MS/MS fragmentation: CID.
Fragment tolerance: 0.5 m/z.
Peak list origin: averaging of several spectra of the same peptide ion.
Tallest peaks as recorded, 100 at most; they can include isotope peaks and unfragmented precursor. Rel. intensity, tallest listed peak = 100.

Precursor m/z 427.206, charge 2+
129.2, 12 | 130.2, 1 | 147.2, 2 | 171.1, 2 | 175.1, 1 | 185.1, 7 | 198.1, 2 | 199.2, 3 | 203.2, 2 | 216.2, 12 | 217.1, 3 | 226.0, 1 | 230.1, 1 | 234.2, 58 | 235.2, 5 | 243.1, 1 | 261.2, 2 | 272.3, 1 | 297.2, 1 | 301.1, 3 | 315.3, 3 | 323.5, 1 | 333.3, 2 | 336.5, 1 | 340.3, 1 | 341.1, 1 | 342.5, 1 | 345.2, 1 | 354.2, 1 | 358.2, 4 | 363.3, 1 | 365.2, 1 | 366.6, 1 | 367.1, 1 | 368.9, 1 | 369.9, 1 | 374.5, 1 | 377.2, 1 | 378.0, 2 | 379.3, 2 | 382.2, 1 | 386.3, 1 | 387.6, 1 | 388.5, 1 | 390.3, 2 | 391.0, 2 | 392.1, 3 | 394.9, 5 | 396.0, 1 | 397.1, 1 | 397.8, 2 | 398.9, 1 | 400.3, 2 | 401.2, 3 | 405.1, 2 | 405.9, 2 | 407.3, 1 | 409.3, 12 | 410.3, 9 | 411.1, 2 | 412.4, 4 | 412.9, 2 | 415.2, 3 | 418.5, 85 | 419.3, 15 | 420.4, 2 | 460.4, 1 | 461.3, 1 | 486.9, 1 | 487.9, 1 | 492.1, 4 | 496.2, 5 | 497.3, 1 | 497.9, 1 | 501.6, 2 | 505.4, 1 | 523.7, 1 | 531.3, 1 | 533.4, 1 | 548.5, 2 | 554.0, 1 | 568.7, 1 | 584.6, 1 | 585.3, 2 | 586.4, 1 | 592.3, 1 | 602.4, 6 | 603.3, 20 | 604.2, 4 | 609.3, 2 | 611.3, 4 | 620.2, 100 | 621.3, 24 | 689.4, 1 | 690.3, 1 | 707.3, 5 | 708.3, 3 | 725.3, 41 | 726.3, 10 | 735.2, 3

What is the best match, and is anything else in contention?
* KNDFDSK - 99%

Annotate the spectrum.
234.2: y2
496.2: y4
611.3: y5
725.3: y6
358.2: b3
620.2: b5
129.2: y1-18
216.2: y2-18
602.4: b5-18
603.3: b5-17
418.5: precursor-18^2
497.3: y4 isotope
604.2: b5-17 isotope
621.3: b5 isotope
726.3: y6 isotope

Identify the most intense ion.
The peak at m/z 620.2 is assigned to b5, which represents the first 5 residues (KNDFD), charge 1+.

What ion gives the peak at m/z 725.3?
The signal at m/z 725.3 is annotated y6: the last 6 residues (NDFDSK), charge 1+.

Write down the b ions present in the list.
b3 and b5.

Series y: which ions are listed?
y2, y4, y5 and y6.